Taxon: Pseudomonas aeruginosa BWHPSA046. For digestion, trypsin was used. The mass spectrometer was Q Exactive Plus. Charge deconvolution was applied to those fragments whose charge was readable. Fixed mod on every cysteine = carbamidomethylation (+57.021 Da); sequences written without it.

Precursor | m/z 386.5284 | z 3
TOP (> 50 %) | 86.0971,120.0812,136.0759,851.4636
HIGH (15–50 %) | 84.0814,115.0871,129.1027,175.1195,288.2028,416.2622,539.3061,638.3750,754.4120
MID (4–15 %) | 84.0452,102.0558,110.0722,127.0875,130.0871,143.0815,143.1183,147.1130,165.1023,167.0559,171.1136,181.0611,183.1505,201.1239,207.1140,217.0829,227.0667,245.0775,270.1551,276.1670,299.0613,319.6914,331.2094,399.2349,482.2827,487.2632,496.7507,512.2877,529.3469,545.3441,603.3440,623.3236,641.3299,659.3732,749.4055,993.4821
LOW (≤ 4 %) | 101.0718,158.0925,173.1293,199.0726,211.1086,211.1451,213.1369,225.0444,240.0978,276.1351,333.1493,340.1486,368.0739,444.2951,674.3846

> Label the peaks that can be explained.
175.1195 y1 | 288.2028 y2 | 213.1369 y3²⁺ | 482.2827 y4 | 539.3061 y5 | 270.1551 y5²⁺ | 638.3750 y6 | 319.6914 y6²⁺ | 276.1351 b2 | 158.0925 y1-NH3 | 749.4055 y7-H2O | 993.4821 y9-NH3 | 496.7507 y9-H2O²⁺ | 217.0829 int(DE-CO) | 227.0667 int(DE-H2O) | 245.0775 int(DE) | 84.0452 imm E-H2O | 86.0971 imm L/I | 101.0718 imm Q | 102.0558 imm E | 110.0722 imm H | 120.0812 imm F

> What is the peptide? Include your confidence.
1) FQDEVGGHLR (firm)